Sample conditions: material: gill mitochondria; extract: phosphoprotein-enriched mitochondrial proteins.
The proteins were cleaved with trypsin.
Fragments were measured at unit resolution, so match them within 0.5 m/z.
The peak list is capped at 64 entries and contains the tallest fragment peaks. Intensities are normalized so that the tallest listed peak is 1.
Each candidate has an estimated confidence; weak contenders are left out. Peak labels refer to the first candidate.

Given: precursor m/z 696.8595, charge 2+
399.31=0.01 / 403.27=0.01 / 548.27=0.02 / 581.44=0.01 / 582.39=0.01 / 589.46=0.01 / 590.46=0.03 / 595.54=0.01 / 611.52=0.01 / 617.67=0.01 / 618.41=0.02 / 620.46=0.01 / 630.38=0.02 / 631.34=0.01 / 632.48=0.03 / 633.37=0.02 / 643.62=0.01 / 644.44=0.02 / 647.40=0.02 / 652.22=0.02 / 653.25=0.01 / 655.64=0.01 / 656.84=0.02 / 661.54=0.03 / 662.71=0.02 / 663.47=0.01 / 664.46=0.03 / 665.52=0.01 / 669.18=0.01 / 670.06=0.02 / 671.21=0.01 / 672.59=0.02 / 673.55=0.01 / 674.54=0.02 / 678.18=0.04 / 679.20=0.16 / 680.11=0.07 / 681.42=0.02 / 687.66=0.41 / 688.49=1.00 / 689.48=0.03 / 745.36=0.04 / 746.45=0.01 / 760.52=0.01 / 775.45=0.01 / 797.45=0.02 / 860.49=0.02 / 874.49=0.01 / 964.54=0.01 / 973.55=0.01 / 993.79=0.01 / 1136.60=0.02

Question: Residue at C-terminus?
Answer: K, lysine.

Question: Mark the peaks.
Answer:
prec-H2O++: 687.66
y7: 860.49

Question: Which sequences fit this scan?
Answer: QQYLDNEKINK (almost certain, 99%)

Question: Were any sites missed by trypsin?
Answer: 1 found, after K8.

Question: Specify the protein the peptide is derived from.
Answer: Dolichyl-diphosphooligosaccharide--protein glycosyltransferase subunit 1 (CGI_10023347, K1QWZ6), residues 574 to 584 (shared; other genes: 4).

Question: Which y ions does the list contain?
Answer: y7.

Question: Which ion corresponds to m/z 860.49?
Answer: That peak, m/z 860.49, is y7: the last 7 residues (DNEKINK), charge 1+.